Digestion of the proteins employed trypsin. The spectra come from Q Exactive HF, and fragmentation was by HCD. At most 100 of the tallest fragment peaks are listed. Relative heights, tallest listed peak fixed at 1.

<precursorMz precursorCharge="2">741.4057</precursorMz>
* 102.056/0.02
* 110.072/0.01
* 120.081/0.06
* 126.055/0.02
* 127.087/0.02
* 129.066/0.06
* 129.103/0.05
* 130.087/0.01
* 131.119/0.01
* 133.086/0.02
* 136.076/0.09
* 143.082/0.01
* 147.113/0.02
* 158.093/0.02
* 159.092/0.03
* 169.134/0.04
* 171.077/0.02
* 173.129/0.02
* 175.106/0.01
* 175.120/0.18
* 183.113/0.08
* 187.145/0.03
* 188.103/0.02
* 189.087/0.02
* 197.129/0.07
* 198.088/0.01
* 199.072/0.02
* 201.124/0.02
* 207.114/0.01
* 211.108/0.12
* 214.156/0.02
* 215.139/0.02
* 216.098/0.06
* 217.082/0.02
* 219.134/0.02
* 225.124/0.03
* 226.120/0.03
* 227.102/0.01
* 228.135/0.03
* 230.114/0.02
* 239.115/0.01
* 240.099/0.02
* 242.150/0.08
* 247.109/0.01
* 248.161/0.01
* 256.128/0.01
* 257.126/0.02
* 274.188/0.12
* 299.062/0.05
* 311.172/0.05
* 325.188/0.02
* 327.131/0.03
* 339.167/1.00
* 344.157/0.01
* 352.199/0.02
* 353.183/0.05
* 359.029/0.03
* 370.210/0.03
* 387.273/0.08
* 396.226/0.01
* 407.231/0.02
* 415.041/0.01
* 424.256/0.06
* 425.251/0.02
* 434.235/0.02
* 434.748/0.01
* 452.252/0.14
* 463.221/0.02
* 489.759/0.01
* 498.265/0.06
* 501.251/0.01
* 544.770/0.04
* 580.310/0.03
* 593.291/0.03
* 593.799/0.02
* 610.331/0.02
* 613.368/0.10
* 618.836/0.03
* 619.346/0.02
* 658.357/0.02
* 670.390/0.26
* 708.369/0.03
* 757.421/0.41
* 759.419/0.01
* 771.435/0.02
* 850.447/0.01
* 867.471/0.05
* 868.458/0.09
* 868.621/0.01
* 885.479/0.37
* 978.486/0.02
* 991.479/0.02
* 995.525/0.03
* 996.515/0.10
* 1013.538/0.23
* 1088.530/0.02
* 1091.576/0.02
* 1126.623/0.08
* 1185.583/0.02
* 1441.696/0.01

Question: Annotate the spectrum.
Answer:
m/z 339.167: b3-NH3
m/z 757.421: y7
m/z 885.479: y8
m/z 670.390: y6
m/z 1013.538: y9
m/z 175.120: y1
m/z 452.252: b4-NH3
m/z 211.108: b2-NH3
m/z 274.188: y2
m/z 613.368: y5
m/z 996.515: y9-NH3
m/z 868.458: y8-NH3
m/z 242.150: int QL
m/z 1126.623: y10
m/z 387.273: y3
m/z 498.265: y9-H2O++
m/z 216.098: int QS
m/z 867.471: y8-H2O
m/z 228.135: b2
m/z 708.369: b6-NH3
m/z 370.210: y7-H2O++
m/z 580.310: b5-NH3
m/z 618.836: y11-H2O++
m/z 995.525: y9-H2O
m/z 102.056: imm. E
m/z 257.126: int QQ
m/z 214.156: int QL-CO
m/z 434.235: y8-H2O++
m/z 188.103: int QS-CO
m/z 158.093: y1-NH3
m/z 198.088: int QS-H2O
m/z 344.157: int QQS
m/z 227.102: int PE

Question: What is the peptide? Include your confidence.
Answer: QVQLQQSGPELVR (almost certain)